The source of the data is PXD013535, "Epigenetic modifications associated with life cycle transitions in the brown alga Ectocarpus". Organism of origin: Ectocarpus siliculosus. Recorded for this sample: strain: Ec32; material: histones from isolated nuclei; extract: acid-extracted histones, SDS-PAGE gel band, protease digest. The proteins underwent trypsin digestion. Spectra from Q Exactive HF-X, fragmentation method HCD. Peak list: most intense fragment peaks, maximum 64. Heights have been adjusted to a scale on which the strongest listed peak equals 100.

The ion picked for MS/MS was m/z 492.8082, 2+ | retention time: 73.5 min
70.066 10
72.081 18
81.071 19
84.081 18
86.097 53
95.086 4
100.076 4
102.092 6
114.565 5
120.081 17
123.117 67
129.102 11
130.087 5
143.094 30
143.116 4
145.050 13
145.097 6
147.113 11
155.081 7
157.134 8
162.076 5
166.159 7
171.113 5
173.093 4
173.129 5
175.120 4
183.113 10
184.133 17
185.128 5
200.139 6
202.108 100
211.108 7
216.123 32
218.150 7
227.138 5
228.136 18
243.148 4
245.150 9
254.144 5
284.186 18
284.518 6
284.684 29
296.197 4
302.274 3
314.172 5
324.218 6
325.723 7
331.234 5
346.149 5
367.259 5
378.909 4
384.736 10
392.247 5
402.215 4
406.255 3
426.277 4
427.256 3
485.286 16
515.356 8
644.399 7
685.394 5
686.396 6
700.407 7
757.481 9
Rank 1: LNLEALLAK, probability 99%
Mods: none
Elemental formula: C45H81N11O13
Calculated monoisotopic mass: 983.6015 Da
Intensity explained: 22%
Protein match: DRG2, developmentally regulated GTPase 2 (DRG2, D8LAY4)
Protein positions: 278-286
Organism: Ectocarpus siliculosus
Observed mass: 983.602 Da
Order taken from the database: L1-N2, A5-L6
Peak assignments: 84.08 -> Imm-K-NH3; 86.10 -> Imm-L/I; 129.10 -> y(1)-H2O; 130.09 -> y(1)-NH3; 147.11 -> y(1); 200.14 -> a(2); 211.11 -> b(2)-NH3; 218.15 -> y(2); 228.14 -> b(2); 331.23 -> y(3); 427.26 -> y(8)-H2O++; 515.36 -> y(5); 644.40 -> y(6); 757.48 -> y(7)